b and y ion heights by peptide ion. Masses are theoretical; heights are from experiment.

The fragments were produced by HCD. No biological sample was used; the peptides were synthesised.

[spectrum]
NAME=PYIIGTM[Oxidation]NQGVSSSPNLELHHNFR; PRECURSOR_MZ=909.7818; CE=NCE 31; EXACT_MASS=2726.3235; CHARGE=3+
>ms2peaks
[175.1190, 8] [y1+]
[261.1234, 100] [b2+]
[322.1874, 6] [y2+]
[355.6777, 6] [y5++]
[374.2074, 66] [b3+]
[412.2197, 3] [y6++]
[436.2303, 13] [y3+]
[476.7410, 1] [y7++]
[487.2915, 10] [b4+]
[533.2831, 1] [y8++]
[544.3130, 2] [b5+]
[573.2892, 30] [y4+]
[590.3045, 1] [y9++]
[638.8309, 18] [y10++]
[645.3607, 1] [b6+]
[682.3469, 6] [y11++]
[710.3481, 21] [y5+]
[725.8629, 4] [y12++]
[769.3790, 12] [y13++]
[792.3961, 1] [b7+]
[818.9131, 3] [y14++]
[823.4322, 16] [y6+]
[847.4239, 12] [y15++]
[911.4532, 3] [y16++]
[952.4748, 9] [y7+]
[968.4746, 7] [y17++]
[1034.4976, 2] [b9+]
[1041.9923, 3] [y18++]
[1065.5588, 4] [y8+]
[1091.5190, 4] [b10+]
[1092.5162, 5] [y19++]
[1121.0269, 20] [y20++]
[1146.5575, 6] [b21++]
[1177.5690, 11] [y21++]
[1179.6018, 3] [y9+]
[1190.5874, 4] [b11+]
[1234.1110, 5] [y22++]
[1276.6545, 21] [y10+]
[1315.6426, 3] [y23++]
[1363.6865, 5] [y11+]
[1450.7186, 6] [y12+]
[1537.7506, 10] [y13+]
[1693.8405, 3] [y15+]

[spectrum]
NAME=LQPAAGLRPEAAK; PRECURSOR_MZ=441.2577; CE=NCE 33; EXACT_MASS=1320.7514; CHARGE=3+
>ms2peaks
[147.1128, 12] [y1+]
[218.1499, 5] [y2+]
[242.1499, 21] [b2+]
[258.1448, 1] [y5++]
[289.1870, 4] [y3+]
[410.2398, 1] [b4+]
[421.2481, 3] [y8++]
[456.7667, 9] [y9++]
[492.2853, 12] [y10++]
[515.2824, 3] [y5+]
[540.8116, 100] [y11++]
[671.3835, 2] [y6+]
[841.4890, 6] [y8+]
[912.5261, 13] [y9+]
[983.5632, 9] [y10+]

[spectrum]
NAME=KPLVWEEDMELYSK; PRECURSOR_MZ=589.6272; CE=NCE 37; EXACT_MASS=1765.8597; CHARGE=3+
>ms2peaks
[147.1128, 79] [y1+]
[199.1077, 6] [y3++]
[226.1550, 34] [b2+]
[234.1448, 100] [y2+]
[339.2391, 35] [b3+]
[397.2082, 83] [y3+]
[438.3075, 91] [b4+]
[510.2922, 59] [y4+]
[624.3868, 58] [b5+]
[639.3348, 50] [y5+]
[753.4294, 28] [b6+]
[770.3753, 23] [y6+]
[882.4720, 8] [b7+]
[885.4022, 21] [y7+]
[997.4989, 20] [b8+]
[1014.4448, 14] [y8+]